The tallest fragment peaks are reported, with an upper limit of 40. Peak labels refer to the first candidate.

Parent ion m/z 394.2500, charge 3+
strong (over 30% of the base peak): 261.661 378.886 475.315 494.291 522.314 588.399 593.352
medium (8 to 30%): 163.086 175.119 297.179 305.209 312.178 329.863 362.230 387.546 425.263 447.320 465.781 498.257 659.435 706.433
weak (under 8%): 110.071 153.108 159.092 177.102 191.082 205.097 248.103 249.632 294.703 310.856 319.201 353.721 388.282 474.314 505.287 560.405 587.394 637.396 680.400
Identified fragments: 175.119 y1, 593.352 y5, 297.179 y5(2+), 706.433 y6, 353.721 y6(2+), 475.315 b1, 588.399 b2, 294.703 b2(2+), 447.320 a1, 560.405 a2
Suggested sequence: [+42.0106]-K[+304.2054]LSAFLR (very low); alternatively [+42.0106]-K[+304.2054]LASFLR (very low)
The order of two neighbouring residues is in doubt.

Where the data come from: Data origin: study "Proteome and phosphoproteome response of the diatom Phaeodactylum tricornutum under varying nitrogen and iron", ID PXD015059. Organism of origin: Phaeodactylum tricornutum. The digesting enzyme was trypsin. Which instrument? LTQ Orbitrap Velos.